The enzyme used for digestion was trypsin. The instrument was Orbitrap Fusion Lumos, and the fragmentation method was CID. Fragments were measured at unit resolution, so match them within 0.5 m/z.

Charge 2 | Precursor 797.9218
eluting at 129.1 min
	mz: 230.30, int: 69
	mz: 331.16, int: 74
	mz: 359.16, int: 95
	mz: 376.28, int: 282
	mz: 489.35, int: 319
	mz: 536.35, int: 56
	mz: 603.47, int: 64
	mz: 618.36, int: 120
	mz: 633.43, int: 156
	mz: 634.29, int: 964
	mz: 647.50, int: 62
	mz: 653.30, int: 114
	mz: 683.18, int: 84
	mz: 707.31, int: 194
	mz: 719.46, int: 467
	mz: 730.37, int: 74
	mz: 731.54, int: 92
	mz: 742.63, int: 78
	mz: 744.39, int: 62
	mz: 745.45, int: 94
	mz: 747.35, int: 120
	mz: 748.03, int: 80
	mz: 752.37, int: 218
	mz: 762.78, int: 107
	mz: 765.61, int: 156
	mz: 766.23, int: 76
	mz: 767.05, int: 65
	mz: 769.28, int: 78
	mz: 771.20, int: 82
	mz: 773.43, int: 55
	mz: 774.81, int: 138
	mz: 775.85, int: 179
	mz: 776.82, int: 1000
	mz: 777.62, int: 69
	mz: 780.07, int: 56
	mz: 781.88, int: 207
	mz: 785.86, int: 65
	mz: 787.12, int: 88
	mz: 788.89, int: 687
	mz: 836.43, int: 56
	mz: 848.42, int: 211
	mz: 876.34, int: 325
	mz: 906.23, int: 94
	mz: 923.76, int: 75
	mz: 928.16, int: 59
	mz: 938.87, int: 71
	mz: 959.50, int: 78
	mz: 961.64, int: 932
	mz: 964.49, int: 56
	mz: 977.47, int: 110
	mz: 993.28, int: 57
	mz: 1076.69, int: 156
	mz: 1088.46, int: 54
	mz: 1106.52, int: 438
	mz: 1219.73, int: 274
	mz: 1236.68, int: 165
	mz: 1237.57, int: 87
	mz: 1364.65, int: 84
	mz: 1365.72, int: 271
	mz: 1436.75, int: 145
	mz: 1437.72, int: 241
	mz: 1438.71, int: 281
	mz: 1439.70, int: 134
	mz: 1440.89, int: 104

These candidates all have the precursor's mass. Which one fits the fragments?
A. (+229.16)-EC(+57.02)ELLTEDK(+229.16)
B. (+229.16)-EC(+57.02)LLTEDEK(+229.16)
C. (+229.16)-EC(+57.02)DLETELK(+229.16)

It is C, (+229.16)-EC(+57.02)DLETELK(+229.16).

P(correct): 0.99
Fragment matches:
331.16: a1
359.16: b1
376.28: y1
489.35: y2
618.36: y3
634.29: b3
719.46: y4
730.37: b4-NH3
747.35: b4
788.89: precursor-H2O²⁺
848.42: y5
876.34: b5
959.50: b6-H2O
961.64: y6
977.47: b6
1076.69: y7
1088.46: b7-H2O
1106.52: b7
1219.73: b8 or y8-NH3
1236.68: y8
1237.57: y8+i